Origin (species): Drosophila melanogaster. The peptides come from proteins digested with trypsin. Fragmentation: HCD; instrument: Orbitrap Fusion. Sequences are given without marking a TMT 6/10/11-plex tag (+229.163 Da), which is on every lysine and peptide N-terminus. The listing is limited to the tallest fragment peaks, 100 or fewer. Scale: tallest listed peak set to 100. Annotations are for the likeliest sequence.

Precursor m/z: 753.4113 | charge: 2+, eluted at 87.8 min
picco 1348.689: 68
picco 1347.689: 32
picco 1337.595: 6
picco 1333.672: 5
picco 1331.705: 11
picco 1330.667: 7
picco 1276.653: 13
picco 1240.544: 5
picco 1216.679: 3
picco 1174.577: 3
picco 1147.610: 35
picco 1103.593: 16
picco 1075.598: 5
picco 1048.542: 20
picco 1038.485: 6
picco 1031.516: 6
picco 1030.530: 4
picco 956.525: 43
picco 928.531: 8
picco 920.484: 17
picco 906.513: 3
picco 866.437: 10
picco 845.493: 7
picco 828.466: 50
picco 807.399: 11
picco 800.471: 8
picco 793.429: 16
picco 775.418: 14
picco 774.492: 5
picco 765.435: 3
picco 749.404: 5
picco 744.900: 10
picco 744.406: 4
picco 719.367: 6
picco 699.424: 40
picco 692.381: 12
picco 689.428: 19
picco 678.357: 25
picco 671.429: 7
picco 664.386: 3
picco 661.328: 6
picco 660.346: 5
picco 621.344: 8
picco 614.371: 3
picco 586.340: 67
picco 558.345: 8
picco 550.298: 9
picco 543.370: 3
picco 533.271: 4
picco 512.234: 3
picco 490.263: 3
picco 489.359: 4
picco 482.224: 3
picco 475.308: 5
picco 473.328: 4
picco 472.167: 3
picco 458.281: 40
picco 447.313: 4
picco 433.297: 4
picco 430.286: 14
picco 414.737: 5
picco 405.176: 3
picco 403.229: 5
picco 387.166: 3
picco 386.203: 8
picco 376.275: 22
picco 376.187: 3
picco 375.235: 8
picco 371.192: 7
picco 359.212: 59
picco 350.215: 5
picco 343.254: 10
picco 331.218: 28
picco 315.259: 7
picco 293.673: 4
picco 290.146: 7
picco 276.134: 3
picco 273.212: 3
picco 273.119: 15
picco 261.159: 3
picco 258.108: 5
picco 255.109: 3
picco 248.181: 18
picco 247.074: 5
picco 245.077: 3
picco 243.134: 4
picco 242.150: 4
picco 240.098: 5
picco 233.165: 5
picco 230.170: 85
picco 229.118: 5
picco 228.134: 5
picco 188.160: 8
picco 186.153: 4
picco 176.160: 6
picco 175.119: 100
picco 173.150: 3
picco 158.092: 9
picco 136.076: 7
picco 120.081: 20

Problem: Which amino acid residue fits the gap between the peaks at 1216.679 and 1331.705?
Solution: Observed difference: 115.026. Matching residue: aspartate (D). Residue mass: 115.027.

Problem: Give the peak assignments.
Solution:
- 175.119: y(1)
- 290.146: y(2)
- 403.229: y(3)
- 550.298: y(4)
- 678.357: y(5)
- 807.399: y(6)
- 920.484: y(7)
- 1048.542: y(8)
- 1147.610: y(9)
- 359.212: b(1)
- 458.281: b(2)
- 586.340: b(3)
- 699.424: b(4)
- 828.466: b(5)
- 956.525: b(6)
- 1103.593: b(7)
- 1216.679: b(8)
- 1331.705: b(9)
- 158.092: y(1)-NH3
- 273.119: y(2)-NH3
- 386.203: y(3)-NH3
- 533.271: y(4)-NH3
- 660.346: y(5)-H2O
- 661.328: y(5)-NH3
- 1030.530: y(8)-H2O
- 1031.516: y(8)-NH3
- 331.218: a(1)
- 430.286: a(2)
- 558.345: a(3)
- 671.429: a(4)
- 800.471: a(5)
- 928.531: a(6)
- 1075.598: a(7)
- 744.406: prec-H2O^2+
- 744.900: prec-NH3^2+
- 228.134: int. VQ
- 229.118: int. LD
- 233.165: int. FL-CO
- 240.098: int. EQ-H2O
- 242.150: int. QL
- 243.134: int. LE
- 258.108: int. EQ
- 261.159: int. FL
- 276.134: int. QF
- 371.192: int. QLE
- 376.187: int. FLD
- 387.166: int. EQF-H2O
- 405.176: int. EQF
- 120.081: immonium F
- 230.170: intact tag

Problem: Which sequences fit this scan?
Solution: EVQLEQFLDR
Probability correct: 0.99

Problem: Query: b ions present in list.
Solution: b1, b2, b3, b4, b5, b6, b7, b8 and b9.

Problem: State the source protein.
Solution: Activated Cdc42 kinase Ack (Ack, Q9VZI2), residues 24 to 33.

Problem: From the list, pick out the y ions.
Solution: y1, y2, y3, y4, y5, y6, y7, y8 and y9.